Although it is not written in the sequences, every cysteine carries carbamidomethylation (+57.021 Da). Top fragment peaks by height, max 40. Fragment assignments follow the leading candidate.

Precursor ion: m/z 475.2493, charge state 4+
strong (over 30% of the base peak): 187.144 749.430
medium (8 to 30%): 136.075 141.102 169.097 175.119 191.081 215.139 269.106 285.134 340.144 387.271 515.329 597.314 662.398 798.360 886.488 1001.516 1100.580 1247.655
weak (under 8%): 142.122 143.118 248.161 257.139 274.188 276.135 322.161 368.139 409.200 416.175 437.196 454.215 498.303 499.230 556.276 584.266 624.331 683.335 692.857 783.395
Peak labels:
y1 175.119
y2 274.188
y3 387.271
y4 515.329
y5 662.398
y6 749.430
y7 886.488
y8 1001.516
y9 1100.580
y10 1247.655
y10++ 624.331
y11++ 692.857
b2 215.139
y4-NH3 498.303
a2 187.144
internal-PA-CO 141.102
internal-PA 169.097
internal-HF-CO 257.139
internal-MH 269.106
internal-FQ 276.135
internal-HF 285.134
internal-AMH 340.144
internal-MHF 416.175
internal-PAMH 437.196
internal-HFVD 499.230
internal-PAMHF 584.266
internal-PAMHFV 683.335
Candidate sequences:
1) TLPAMHFVDHSFQIVR - 99%
Modified residues: none | Chemical formula: C87H132N24O22S | Theoretical neutral mass: 1896.9669 Da | Explained intensity: 80% | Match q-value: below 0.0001 | Organism: Ovis aries | Observed mass: 1896.968 Da

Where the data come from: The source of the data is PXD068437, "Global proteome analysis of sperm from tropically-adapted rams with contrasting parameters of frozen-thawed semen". The sample under study is from Ovis aries. Experimental condition: strain: hair sheep. Digested with trypsin. The instrument in this experiment was Q Exactive Plus.